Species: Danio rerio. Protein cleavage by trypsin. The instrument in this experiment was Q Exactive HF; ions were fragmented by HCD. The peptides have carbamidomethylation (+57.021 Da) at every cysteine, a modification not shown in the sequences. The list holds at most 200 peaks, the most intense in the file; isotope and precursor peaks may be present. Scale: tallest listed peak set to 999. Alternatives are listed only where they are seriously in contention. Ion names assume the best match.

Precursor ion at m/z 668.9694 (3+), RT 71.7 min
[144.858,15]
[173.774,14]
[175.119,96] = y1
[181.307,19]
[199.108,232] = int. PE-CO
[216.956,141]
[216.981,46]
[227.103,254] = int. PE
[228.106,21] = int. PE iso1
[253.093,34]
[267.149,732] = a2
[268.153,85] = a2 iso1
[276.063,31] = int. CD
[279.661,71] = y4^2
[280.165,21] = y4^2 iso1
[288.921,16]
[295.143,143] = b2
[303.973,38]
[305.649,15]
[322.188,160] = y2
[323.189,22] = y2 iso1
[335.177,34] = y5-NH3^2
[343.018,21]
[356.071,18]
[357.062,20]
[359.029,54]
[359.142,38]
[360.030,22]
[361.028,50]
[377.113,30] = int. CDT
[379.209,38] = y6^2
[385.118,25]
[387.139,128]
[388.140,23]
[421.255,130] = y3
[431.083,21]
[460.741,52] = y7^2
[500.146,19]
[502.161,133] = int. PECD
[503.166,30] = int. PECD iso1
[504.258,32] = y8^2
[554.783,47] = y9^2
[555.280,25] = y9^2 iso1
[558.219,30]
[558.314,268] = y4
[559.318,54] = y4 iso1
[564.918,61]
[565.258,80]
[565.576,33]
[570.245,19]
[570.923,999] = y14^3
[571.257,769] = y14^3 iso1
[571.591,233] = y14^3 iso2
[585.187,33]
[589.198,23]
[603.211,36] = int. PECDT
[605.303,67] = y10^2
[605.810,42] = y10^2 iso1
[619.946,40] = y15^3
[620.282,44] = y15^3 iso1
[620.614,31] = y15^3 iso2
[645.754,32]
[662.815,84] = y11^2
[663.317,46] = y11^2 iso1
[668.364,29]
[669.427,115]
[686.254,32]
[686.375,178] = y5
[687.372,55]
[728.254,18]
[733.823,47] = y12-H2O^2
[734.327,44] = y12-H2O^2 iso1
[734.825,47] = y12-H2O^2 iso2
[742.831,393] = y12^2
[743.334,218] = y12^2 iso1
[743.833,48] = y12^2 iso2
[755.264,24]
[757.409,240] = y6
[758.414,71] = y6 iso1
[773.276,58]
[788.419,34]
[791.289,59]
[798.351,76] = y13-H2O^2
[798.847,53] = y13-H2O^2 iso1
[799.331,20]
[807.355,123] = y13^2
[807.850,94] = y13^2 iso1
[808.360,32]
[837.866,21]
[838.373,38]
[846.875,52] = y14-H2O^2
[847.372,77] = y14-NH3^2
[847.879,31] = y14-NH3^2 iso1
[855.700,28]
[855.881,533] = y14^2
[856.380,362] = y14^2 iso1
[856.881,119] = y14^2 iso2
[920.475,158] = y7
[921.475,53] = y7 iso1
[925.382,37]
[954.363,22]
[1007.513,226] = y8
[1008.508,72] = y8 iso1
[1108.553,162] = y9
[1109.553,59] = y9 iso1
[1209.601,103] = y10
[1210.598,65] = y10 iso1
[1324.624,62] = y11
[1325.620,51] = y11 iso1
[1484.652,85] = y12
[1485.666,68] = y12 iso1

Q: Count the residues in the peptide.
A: Peptide length = 16 residues.

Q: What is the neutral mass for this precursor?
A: The calculation (m/z − 1.00728) × 3 returns 2003.886 Da.

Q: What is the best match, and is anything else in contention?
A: FFPECDTTSYAQHVFR - near certain, 99%